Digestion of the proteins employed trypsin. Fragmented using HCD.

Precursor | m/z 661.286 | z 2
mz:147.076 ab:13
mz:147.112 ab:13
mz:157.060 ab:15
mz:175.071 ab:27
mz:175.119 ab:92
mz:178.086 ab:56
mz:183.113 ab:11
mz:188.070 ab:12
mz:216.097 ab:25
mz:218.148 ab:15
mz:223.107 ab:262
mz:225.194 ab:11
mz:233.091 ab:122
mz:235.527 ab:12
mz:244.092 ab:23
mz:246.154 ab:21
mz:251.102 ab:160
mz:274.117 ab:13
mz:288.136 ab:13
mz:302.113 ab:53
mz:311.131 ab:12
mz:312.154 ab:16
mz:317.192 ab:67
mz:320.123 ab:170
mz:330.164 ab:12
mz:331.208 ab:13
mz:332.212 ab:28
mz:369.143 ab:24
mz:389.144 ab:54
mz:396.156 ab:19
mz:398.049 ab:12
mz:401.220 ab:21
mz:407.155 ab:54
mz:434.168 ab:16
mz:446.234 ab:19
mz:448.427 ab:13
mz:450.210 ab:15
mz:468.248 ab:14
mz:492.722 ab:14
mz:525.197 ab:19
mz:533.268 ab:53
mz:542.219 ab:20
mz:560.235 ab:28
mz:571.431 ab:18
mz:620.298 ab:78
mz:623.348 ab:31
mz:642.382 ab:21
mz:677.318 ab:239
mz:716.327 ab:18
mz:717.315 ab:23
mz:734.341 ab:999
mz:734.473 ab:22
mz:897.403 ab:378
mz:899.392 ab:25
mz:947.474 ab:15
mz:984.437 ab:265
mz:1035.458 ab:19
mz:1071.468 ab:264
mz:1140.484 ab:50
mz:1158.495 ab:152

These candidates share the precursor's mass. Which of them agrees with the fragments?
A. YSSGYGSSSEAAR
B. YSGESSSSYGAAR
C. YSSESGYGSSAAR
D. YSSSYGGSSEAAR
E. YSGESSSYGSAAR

D
Matched b and y ions per candidate: 11 for A, 6 for B, 8 for C, 14 for D and 6 for E.

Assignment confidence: near certain, 99%
Labelled peaks:
y1: 175.12
y2: 246.15
y3: 317.19
y4: 446.23
y5: 533.27
y6: 620.30
y7: 677.32
y8: 734.34
y9: 897.40
y10: 984.44
y10 2+: 492.72
y11: 1071.47
y12: 1158.50
b2: 251.10
y8-H2O: 716.33
y8-NH3: 717.32
y12-H2O: 1140.48
b2-H2O: 233.09
b3-H2O: 320.12
b4-H2O: 407.16
a2: 223.11
internal SS-CO: 147.08
internal SS-H2O: 157.06
internal SS: 175.07